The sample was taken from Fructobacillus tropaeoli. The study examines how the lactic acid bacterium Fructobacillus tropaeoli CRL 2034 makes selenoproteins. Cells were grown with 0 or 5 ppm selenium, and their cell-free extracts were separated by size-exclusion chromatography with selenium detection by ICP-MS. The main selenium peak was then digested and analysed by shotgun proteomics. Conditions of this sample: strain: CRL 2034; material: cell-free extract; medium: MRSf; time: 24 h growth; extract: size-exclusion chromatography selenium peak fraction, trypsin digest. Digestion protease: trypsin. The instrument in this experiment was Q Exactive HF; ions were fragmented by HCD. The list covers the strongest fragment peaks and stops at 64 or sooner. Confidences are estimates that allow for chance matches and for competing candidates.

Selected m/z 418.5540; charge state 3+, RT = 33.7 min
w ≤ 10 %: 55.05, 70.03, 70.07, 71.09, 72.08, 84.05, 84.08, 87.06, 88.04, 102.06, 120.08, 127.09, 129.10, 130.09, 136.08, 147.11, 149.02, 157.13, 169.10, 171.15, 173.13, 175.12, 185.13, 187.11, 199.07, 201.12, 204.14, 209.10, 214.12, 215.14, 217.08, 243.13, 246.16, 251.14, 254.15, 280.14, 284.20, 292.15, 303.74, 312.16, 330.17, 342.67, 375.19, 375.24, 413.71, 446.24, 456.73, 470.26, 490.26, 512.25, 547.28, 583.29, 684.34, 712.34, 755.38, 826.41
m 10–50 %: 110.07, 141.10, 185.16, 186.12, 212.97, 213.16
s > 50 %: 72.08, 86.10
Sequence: VLESLEHAEAR
Confidence: likely, 80%
Peak labels:
Imm-V	72.08
Imm-E-H2O	84.05
Imm-L/I	86.10
Imm-E	102.06
Imm-H	110.07
int. SL-CO	173.13
y1	175.12
a2	185.16
int. ES-H2O	199.07
int. SL	201.12
int. HA	209.10
b2	213.16
int. LE-CO	215.14
int. ES	217.08
int. LE	243.13
y2	246.16
y5 2+	292.15
int. LES-H2O	312.16
int. LES	330.17
y4	446.24
y8 2+	456.73
y9-H2O 2+	512.25
y5	583.29
y6	712.34